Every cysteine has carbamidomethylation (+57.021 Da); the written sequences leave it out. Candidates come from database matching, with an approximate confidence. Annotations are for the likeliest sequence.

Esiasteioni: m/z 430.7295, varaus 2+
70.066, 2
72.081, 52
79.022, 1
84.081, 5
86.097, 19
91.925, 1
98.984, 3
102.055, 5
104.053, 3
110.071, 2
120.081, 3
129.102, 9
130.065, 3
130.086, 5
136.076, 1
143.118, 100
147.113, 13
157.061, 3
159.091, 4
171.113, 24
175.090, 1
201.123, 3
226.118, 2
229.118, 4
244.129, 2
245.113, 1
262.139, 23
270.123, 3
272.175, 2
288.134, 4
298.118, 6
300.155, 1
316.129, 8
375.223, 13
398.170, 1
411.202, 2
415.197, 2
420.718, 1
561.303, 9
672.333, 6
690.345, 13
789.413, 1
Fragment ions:
imm. V: 72.081
imm. K-NH3: 84.081
imm. L/I: 86.097
imm. E: 102.055
y1-H2O: 129.102
y1-NH3: 130.086
a2: 143.118
y1: 147.113
imm. W: 159.091
b2: 171.113
VE-CO internal: 201.123
VE internal: 229.118
y2-H2O: 244.129
y2-NH3: 245.113
y2: 262.139
EW-CO internal: 288.134
EW-H2O internal: 298.118
b3: 300.155
EW internal: 316.129
y3: 375.223
VEW internal: 415.197
y4: 561.303
y5-H2O: 672.333
y5: 690.345
y6: 789.413
Ranked matches:
1. AVEWLDK [0.99]
PTMs: none; Chemical formula: C40H61N9O12; Calculated mass: 859.4440 Da; Error: +0.6 ppm; Explained intensity: 90%; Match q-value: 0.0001; Organism: Coprothermobacter proteolyticus; Measured neutral mass: 859.444 Da; Residues whose order the peaks leave open: none

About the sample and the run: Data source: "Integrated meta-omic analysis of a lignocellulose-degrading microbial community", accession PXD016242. Sample conditions: organism: SEM1b microbial consortium (Ruminiclostridium thermocellum, Coprothermobacter proteolyticus, Methanothermobacter thermautotrophicus and others); material: cells from culture; medium: spruce cellulose medium; time: 13 h. For digestion, trypsin was used. The instrument in this experiment was Q Exactive; ions were fragmented by HCD.